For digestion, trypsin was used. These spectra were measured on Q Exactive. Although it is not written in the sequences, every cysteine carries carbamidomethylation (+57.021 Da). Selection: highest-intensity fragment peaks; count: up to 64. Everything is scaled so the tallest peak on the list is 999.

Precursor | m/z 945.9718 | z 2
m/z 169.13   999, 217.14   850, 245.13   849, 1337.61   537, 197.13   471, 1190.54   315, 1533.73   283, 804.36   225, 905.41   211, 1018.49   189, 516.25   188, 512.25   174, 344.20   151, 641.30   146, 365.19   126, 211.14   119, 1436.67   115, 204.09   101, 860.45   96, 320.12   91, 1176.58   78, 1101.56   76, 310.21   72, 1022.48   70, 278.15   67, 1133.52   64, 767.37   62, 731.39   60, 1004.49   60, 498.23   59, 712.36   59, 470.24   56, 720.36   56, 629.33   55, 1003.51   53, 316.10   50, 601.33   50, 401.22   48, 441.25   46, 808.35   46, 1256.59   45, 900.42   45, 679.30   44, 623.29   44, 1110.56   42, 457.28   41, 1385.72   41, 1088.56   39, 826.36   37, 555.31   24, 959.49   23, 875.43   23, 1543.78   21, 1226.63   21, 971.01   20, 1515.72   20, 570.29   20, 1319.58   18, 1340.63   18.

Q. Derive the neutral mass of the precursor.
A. (m/z − 1.00728) × 2 = 1889.929 Da.

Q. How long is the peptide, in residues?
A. 16 amino acid residues.

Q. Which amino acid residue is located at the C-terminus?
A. The residue is lysine (K).

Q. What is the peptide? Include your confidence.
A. IMIPVFGDLTYEFSMK
Estimated probability: 99%
Other possibilities: none in contention

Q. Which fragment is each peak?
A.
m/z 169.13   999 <internal PV-CO>, 217.14   850 <a2>, 245.13   849 <b2>, 1337.61   537 <y11>, 197.13   471 <internal PV>, 1190.54   315 <y10>, 1533.73   283 <y13>, 804.36   225 <y6>, 905.41   211 <y7>, 1018.49   189 <y8>, 516.25   188 <internal PVFGD>, 512.25   174 <y4>, 344.20   151 <internal PVF>, 641.30   146 <y5>, 365.19   126 <y3>, 211.14   119 <internal IP>, 1436.67   115 <y12>, 204.09   101 <unassigned>, 860.45   96 <unassigned>, 320.12   91 <internal FGD>, 1176.58   78 <unassigned>, 1101.56   76 <unassigned>, 310.21   72 <internal IPV>, 1022.48   70 <unassigned>, 278.15   67 <y2>, 1133.52   64 <y9>, 767.37   62 <y13^2+>, 731.39   60 <unassigned>, 1004.49   60 <unassigned>, 498.23   59 <unassigned>, 712.36   59 <unassigned>, 470.24   56 <unassigned>, 720.36   56 <unassigned>, 629.33   55 <internal PVFGDL>, 1003.51   53 <unassigned>, 316.10   50 <unassigned>, 601.33   50 <unassigned>, 401.22   48 <internal PVFG>, 441.25   46 <internal MIPV>, 808.35   46 <unassigned>, 1256.59   45 <unassigned>, 900.42   45 <unassigned>, 679.30   44 <unassigned>, 623.29   44 <y5-H2O>, 1110.56   42 <unassigned>, 457.28   41 <internal IPVF>, 1385.72   41 <unassigned>, 1088.56   39 <unassigned>, 826.36   37 <unassigned>, 555.31   24 <unassigned>, 959.49   23 <unassigned>, 875.43   23 <unassigned>, 1543.78   21 <unassigned>, 1226.63   21 <unassigned>, 971.01   20 <unassigned>, 1515.72   20 <y13-H2O>, 570.29   20 <unassigned>, 1319.58   18 <unassigned>, 1340.63   18 <unassigned>.